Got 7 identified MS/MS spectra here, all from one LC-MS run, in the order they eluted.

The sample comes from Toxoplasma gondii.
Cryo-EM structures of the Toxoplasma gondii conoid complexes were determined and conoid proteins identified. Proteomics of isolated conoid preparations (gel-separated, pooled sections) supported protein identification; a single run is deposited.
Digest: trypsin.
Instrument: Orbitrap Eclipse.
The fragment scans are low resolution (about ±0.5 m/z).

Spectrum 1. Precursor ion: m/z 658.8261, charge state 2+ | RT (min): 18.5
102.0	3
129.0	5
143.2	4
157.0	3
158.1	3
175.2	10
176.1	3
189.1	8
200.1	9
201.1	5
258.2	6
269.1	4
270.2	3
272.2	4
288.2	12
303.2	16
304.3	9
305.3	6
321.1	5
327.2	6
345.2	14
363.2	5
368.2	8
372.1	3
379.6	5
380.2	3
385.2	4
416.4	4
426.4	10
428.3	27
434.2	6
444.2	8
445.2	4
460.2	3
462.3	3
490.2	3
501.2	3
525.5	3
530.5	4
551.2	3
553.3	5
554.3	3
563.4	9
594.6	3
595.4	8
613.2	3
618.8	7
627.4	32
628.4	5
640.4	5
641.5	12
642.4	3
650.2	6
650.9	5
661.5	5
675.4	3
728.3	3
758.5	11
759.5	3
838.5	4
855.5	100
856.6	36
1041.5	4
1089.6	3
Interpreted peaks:
ion	m/z
y1-NH3	158.1
y1	175.2
b2	189.1
b3-H2O	258.2
y2	303.2
b4-H2O	345.2
b4	363.2
y8++	428.3
a5	434.2
b5-H2O	444.2
b5	462.3
y6	661.5
y7	758.5
y7 isotope	759.5
y8-NH3	838.5
y8	855.5
y8 isotope	856.6
y10	1041.5
Best hit: TSSSVPPSVGDQR (prob. 0.99)
Modifications: none; Share of listed intensity explained: 51%; Measured neutral mass: 1315.638 Da; Order not shown by the fragments: T1-S2, S8-D11

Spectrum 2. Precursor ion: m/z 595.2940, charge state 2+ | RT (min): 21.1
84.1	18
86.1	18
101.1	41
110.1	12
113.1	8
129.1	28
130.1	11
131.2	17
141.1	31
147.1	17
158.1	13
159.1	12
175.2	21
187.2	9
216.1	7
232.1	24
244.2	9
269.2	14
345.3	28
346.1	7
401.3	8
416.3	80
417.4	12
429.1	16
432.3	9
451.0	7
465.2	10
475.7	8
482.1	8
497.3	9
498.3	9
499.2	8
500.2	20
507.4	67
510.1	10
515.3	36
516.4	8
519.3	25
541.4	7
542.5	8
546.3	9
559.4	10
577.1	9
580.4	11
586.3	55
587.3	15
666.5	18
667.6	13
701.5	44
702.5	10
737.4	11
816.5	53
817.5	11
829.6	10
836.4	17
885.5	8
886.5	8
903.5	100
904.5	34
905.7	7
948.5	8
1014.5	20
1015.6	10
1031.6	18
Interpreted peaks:
ion	m/z
L/I immonium	86.1
a2	131.2
b2-H2O	141.1
b2	159.1
y1	175.2
y2	232.1
b3-H2O	269.2
y3	345.3
y4	416.3
y4 isotope	417.4
y5-NH3	498.3
y10-H2O++	507.4
y5	515.3
y7	701.5
y7 isotope	702.5
y8	816.5
y8 isotope	817.5
y9-H2O	885.5
y9-NH3	886.5
y9	903.5
y9 isotope	904.5
y10-NH3	1014.5
y10-NH3 isotope	1015.6
y10	1031.6
Best hit: GTQSDDAVALGR (prob. 0.99)
Modifications: none; Share of listed intensity explained: 56%; Measured neutral mass: 1188.573 Da; Order not shown by the fragments: G1-T2, D6-A7

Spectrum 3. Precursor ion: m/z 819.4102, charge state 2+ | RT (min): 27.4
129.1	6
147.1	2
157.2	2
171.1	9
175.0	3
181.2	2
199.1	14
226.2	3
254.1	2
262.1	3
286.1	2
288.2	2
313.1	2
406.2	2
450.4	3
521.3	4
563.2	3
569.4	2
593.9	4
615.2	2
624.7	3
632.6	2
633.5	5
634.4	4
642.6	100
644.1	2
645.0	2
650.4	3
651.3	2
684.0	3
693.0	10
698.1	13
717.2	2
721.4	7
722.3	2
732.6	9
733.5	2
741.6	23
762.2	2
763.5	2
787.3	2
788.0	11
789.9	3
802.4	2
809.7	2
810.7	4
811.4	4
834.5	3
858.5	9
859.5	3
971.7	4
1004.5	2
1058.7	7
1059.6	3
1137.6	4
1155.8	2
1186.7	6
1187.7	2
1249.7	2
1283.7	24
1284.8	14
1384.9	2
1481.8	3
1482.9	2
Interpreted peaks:
ion	m/z
y1	147.1
b2	157.2
a3	226.2
b3	254.1
y2	262.1
y4	450.4
y5	521.3
y12++	593.9
y13++	642.6
y6	650.4
y14-H2O++	684.0
y14++	693.0
y7	721.4
y7 isotope	722.3
y15-H2O++	732.6
y15++	741.6
b9-NH3	763.5
precursor-H2O++	810.7
y8	858.5
y8 isotope	859.5
y10	1058.7
y10 isotope	1059.6
y12	1186.7
y12 isotope	1187.7
y13	1283.7
y13 isotope	1284.8
y15	1481.8
y15 isotope	1482.9
Best hit: GVPTPGASLHAEASTDK (prob. 0.99)
Modifications: none; Share of listed intensity explained: 66%; Measured neutral mass: 1636.806 Da; Order not shown by the fragments: G1-V2, G6-A7, S8-L9, S14-T15

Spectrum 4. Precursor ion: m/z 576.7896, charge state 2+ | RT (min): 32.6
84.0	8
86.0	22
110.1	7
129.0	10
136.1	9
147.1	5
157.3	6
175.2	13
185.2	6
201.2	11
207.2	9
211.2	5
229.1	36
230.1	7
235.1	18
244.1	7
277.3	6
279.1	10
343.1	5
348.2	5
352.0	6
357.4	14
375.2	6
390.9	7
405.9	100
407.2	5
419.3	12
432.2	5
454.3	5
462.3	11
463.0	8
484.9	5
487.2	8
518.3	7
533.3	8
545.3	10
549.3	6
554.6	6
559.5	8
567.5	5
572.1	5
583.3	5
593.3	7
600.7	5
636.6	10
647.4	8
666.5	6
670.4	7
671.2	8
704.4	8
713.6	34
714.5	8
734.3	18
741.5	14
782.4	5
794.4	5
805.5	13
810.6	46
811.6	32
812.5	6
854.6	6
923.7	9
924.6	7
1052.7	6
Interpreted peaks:
ion	m/z
L/I immonium	86.0
Y immonium	136.1
y1-H2O	157.3
y1	175.2
a2	207.2
b2	235.1
b3	348.2
y3 or b4	419.3
y4	518.3
y5	647.4
y6 or b7	734.3
y7	805.5
Best hit: AYLASEVPM[Oxidation]R (prob. 0.90)
Modifications: oxidation on M9; Share of listed intensity explained: 20%; Measured neutral mass: 1151.565 Da; Order not shown by the fragments: A1-Y2, A4-S5, V7-M9

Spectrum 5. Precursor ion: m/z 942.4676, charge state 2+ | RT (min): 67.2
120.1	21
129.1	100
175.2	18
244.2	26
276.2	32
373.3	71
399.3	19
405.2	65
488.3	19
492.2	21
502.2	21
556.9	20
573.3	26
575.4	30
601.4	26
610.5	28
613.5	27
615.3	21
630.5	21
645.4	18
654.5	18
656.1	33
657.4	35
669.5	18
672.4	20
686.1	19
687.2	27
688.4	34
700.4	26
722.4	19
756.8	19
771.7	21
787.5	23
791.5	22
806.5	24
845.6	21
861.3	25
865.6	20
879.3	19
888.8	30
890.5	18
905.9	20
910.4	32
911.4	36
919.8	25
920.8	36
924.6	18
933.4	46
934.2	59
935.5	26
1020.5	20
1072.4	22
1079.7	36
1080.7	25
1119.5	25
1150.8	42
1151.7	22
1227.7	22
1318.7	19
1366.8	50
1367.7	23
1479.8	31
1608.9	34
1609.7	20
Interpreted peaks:
ion	m/z
y1-H2O	129.1
y2 or b2	276.2
y3	373.3
b3	405.2
y4	488.3
y5	575.4
y6	688.4
y7 or b7-H2O	787.5
precursor-H2O++	933.4
y9	1079.7
y9 isotope	1080.7
y10	1150.8
y10 isotope	1151.7
y12	1366.8
y12 isotope	1367.7
y13	1479.8
y14	1608.9
y14 isotope	1609.7
Best hit: FKEISEAYEVLSDPEK (prob. 0.99)
Modifications: none; Share of listed intensity explained: 39%; Measured neutral mass: 1882.921 Da; Order not shown by the fragments: F1-K2, S5-E6, Y8-V10, P14-K16

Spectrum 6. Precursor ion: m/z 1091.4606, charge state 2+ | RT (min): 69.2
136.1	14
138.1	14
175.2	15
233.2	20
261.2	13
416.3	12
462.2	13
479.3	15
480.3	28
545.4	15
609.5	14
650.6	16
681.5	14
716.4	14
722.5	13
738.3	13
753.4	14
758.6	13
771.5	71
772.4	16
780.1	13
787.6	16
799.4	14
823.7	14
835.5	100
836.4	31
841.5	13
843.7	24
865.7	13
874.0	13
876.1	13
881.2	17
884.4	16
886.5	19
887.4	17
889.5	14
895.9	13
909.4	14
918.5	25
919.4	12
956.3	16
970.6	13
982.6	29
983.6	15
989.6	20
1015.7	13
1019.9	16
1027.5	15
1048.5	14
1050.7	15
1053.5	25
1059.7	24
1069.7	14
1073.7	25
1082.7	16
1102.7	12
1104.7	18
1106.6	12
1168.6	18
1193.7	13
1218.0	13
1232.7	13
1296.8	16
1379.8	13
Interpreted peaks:
ion	m/z
Y immonium	136.1
y1	175.2
a2	233.2
b2	261.2
y4	480.3
y5	609.5
y6	738.3
y7	835.5
y7 isotope	836.4
b7	886.5
y8	982.6
y8 isotope	983.6
y9	1053.5
precursor-H2O++	1082.7
y10	1168.6
y11	1296.8
Best hit: LFYDEAM[Oxidation]QDAFPEEGTM[Oxidation]R (prob. 0.99)
Modifications: oxidation on M7 and oxidation on M17; Share of listed intensity explained: 33%; Measured neutral mass: 2180.907 Da; Order not shown by the fragments: L1-F2, Y3-M7, G15-M17

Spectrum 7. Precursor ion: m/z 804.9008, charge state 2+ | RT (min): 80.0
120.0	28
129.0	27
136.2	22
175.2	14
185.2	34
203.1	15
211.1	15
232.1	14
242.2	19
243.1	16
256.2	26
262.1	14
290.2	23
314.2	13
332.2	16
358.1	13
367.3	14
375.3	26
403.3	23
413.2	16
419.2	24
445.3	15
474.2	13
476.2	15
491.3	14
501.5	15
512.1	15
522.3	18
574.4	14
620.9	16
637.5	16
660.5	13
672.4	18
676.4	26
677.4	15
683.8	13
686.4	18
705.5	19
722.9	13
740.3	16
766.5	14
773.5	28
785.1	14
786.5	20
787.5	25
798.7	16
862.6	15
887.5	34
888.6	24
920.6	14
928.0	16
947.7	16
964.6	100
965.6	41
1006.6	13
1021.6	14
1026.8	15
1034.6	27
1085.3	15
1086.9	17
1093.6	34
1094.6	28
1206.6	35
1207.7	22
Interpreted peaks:
ion	m/z
F immonium	120.0
Y immonium	136.2
y1	175.2
b2	185.2
y2	232.1
b3	256.2
a4	375.3
b4	403.3
y4	476.2
y6-H2O	686.4
b8-H2O	887.5
b8-H2O isotope	888.6
y8	964.6
y8 isotope	965.6
y9	1093.6
y9 isotope	1094.6
y10	1206.6
y10 isotope	1207.7
Best hit: LAAFIEPYLDEDGR (prob. 0.99)
Modifications: none; Share of listed intensity explained: 41%; Measured neutral mass: 1607.787 Da; Order not shown by the fragments: L1-A2, P7-D10, E11-D12